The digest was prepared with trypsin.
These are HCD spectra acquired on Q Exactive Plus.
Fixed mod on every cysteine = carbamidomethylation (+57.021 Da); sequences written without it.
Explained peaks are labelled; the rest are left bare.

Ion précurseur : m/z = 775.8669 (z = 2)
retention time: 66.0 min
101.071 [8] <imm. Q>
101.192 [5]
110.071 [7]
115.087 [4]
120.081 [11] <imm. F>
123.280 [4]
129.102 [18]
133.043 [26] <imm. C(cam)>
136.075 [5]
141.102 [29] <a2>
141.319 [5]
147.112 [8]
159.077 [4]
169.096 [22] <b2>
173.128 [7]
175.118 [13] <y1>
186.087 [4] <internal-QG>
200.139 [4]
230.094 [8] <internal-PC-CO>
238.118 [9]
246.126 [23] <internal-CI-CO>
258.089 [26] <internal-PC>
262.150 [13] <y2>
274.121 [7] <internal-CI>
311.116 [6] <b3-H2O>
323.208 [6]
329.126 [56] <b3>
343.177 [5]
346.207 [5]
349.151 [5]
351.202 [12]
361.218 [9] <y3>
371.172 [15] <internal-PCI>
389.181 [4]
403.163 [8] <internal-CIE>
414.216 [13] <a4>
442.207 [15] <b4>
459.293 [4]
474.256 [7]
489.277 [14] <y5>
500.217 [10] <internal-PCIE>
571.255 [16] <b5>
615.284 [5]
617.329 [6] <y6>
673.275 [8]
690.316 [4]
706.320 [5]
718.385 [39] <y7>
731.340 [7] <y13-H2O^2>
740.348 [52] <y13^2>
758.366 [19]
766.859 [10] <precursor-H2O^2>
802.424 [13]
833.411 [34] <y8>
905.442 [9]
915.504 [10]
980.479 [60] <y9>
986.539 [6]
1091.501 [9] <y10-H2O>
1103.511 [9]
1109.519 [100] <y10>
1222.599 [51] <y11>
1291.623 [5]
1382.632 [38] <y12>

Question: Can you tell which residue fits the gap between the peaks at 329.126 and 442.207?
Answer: That is a gap of 113.081, so it matches leucine or isoleucine (L/I) (residue mass 113.084).

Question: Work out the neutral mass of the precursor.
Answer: 1549.719 Da, found by subtracting 1.00728 from the m/z and multiplying the difference by 2.

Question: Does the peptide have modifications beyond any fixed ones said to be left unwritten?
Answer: Nope.

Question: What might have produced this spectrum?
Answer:
1. APCIEFDTQGAVSR | 99%

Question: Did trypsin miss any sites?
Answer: Count: 0.

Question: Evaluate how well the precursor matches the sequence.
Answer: That is an error of -0.2 ppm, since the calculated m/z is 775.8670.